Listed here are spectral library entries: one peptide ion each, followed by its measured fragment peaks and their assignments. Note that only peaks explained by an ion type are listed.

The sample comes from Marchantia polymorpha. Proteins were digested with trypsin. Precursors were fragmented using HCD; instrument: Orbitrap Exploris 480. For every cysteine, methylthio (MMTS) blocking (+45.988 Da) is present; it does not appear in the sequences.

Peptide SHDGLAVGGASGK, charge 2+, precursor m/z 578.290
1009.47 (1.1) <b12>, 931.48 (49.5) <y11>, 913.47 (5.5) <y11-H2O>, 865.41 (4.4) <b10>, 837.42 (1.2) <a10>, 816.46 (32.3) <y10>, 798.45 (2.3) <y10-H2O>, 794.38 (5.6) <b9>
759.43 (5.8) <y9>, 737.35 (1.6) <b8>, 680.34 (8.5) <b7>, 662.32 (1.8) <b7-H2O>, 652.34 (3.0) <a7>, 646.35 (31.1) <y8>, 628.34 (2.0) <y8-H2O>, 581.27 (16.0) <b6>
575.31 (21.1) <y7>, 569.28 (3.5) <precursor-H2O^2>, 563.26 (3.5) <b6-H2O>, 557.30 (2.1) <y7-H2O>, 553.27 (3.7) <a6>, 534.77 (18.5) <y12^2>, 525.77 (3.1) <y12-H2O^2>, 510.23 (10.7) <b5>
492.22 (2.0) <b5-H2O>, 482.23 (9.1) <a5>, 476.25 (41.3) <y6>, 458.24 (2.8) <y6-H2O>, 423.20 (2.0) <int. HDGL>, 419.22 (11.0) <y5>, 401.21 (1.3) <y5-H2O>, 397.15 (13.3) <b4>
369.18 (1.2) <b8^2>, 362.20 (8.4) <y4>, 357.18 (7.7) <int. DGLA>, 344.19 (1.6) <y4-H2O>, 340.12 (23.8) <b3>, 322.11 (9.7) <b3-H2O>, 310.11 (1.5) <int. HDG>, 291.17 (25.4) <y3>
286.14 (5.7) <int. DGL>, 285.15 (1.3) <int. AVGG>, 273.16 (2.4) <y3-H2O>, 273.12 (2.2) <int. GGAS>, 253.09 (8.2) <int. HD>, 242.15 (2.8) <int. GLA>, 225.10 (100.0) <b2>, 207.09 (6.1) <b2-H2O>
204.13 (18.8) <y2>, 197.10 (22.9) <a2>, 187.11 (1.6) <y2-NH3>, 186.12 (6.5) <y2-H2O>, 171.11 (1.6) <int. GL>, 147.11 (11.3) <y1>, 143.12 (1.8) <int. GL-CO>, 130.09 (6.0) <y1-NH3>
129.10 (16.2) <y1-H2O>
P(correct): 99%

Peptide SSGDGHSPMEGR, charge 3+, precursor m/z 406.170
676.31 (64.1) <y6>, 589.28 (100.0) <y5>, 556.23 (15.6) <y11-H2O^2>, 521.72 (13.7) <y10^2>, 512.72 (28.0) <y10-H2O^2>, 367.13 (14.5) <int. GDGH>, 361.18 (19.2) <y3>, 232.14 (27.7) <y2>
195.09 (19.4) <int. GH>, 175.12 (15.2) <y1>, 175.07 (15.6) <b2>, 147.08 (67.1) <a2>
P(correct): 99%

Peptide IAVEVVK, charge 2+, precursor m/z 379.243
644.40 (100.0) <y6>, 573.36 (55.6) <y5>, 474.29 (23.2) <y4>, 456.28 (6.6) <y4-H2O>, 427.26 (4.9) <int. VEVV>, 399.22 (43.8) <int. AVEV>, 345.25 (24.4) <y3>, 328.19 (38.6) <int. VEV>
310.18 (3.5) <int. VEV-H2O>, 300.15 (48.6) <int. AVE>, 246.18 (43.6) <y2>, 228.17 (6.2) <y2-H2O>, 185.13 (33.9) <b2>, 157.13 (59.5) <a2>, 147.11 (31.2) <y1>, 130.09 (17.0) <y1-NH3>
129.10 (30.4) <y1-H2O>
P(correct): 99%

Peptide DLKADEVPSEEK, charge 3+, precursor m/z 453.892
771.39 (3.2) <b7>, 743.39 (1.7) <a7>, 688.34 (1.9) <y6>, 672.32 (51.6) <b6>, 654.31 (7.9) <b6-H2O>, 644.32 (6.5) <a6>, 589.28 (100.0) <y5>, 571.27 (10.3) <y5-H2O>
543.28 (21.5) <b5>, 525.27 (3.5) <b5-H2O>, 515.28 (2.1) <a5>, 492.23 (42.3) <y4>, 474.22 (4.2) <y4-H2O>, 444.21 (20.1) <int. KADE>, 443.18 (16.4) <int. PSEE>, 428.25 (9.3) <b4>
415.18 (5.6) <int. ADEV>, 410.24 (5.7) <b4-H2O>, 405.20 (5.9) <y3>, 387.19 (12.5) <y3-H2O>, 357.21 (3.1) <b3>, 346.12 (6.9) <int. SEE>, 339.20 (2.8) <b3-H2O>, 316.11 (6.6) <int. ADE>
315.17 (6.8) <int. KAD>, 314.13 (13.6) <int. PSE>, 296.12 (13.3) <int. PSE-H2O>, 295.14 (50.2) <y5^2>, 286.14 (2.1) <y5-H2O^2>, 276.15 (21.2) <y2>, 259.09 (3.8) <int. EE>, 258.14 (15.8) <y2-H2O>
245.08 (1.9) <int. DE>, 241.08 (1.9) <int. EE-H2O>, 229.12 (4.8) <b2>, 217.08 (8.4) <int. SE>, 201.12 (19.3) <a2>, 189.09 (2.9) <int. SE-CO>, 187.07 (3.4) <int. AD>, 185.09 (11.1) <int. PS>
167.08 (7.7) <int. PS-H2O>, 157.10 (6.9) <int. PS-CO>, 147.11 (12.4) <y1>, 130.09 (6.8) <y1-NH3>, 129.10 (40.8) <y1-H2O>
P(correct): 99%